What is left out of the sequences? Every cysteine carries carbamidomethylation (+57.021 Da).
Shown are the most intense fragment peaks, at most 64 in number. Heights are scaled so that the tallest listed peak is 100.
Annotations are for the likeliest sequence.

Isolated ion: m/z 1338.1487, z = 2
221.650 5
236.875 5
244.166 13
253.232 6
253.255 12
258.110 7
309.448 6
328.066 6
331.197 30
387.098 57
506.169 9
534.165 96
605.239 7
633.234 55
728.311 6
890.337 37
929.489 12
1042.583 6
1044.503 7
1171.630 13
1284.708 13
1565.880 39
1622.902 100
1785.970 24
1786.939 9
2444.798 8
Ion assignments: 244.17 -> y_2, 331.20 -> y_3, 929.49 -> y_8, 1042.58 -> y_9, 1171.63 -> y_10, 1284.71 -> y_11, 1565.88 -> y_14, 1622.90 -> y_15, 1785.97 -> y_16, 387.10 -> b_3, 534.17 -> b_4, 633.23 -> b_5, 890.34 -> b_7, 506.17 -> a_4, 605.24 -> a_5, 258.11 -> internal QE
Proposed sequence: CDQ[Ammonia-loss]FVQEYGPALIEILEQEVSPK - 0.75
Neutral mass: 2674.283 Da

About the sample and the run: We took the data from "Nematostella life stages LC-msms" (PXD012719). Derived from Nematostella vectensis. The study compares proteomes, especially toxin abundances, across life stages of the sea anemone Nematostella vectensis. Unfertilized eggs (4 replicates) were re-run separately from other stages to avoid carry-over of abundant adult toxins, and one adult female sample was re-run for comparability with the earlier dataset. The enzyme used for digestion was trypsin. Acquired on Q Exactive. Charge deconvolution was applied to those fragments whose charge was readable.